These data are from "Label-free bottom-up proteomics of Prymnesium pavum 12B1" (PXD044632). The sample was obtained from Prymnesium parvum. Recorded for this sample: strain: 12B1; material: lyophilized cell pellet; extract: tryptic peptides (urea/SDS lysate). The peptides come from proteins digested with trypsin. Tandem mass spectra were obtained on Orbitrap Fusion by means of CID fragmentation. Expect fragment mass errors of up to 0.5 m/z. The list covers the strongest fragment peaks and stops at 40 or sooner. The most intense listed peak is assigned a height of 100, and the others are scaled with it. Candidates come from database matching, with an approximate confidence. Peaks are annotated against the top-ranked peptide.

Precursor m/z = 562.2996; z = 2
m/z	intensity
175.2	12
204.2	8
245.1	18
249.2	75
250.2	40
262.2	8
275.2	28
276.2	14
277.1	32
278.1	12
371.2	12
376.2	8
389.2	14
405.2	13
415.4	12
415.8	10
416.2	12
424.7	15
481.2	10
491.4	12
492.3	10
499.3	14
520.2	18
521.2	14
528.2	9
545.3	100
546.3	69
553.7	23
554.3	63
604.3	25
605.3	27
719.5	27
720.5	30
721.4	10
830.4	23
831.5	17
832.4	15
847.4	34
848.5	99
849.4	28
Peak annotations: 275.2 is y2; 491.4 is y4; 604.3 is y5; 719.5 is y6; 847.4 is y7; 277.1 is b2; 405.2 is b3; 520.2 is b4; 720.5 is b6; 830.4 is y7-NH3; 249.2 is a2; 605.3 is a5; 554.3 is p-NH3 2+; 721.4 is b6 M+1
Peptide call: YIQDLSEKK - secure
Molecular formula: C50H82N12O17 | Calculated mass: 1122.5921 Da | Mass error: -6.6 ppm | Protein's organism: Prymnesium parvum | Order not fixed by the main ion series: Y1-I2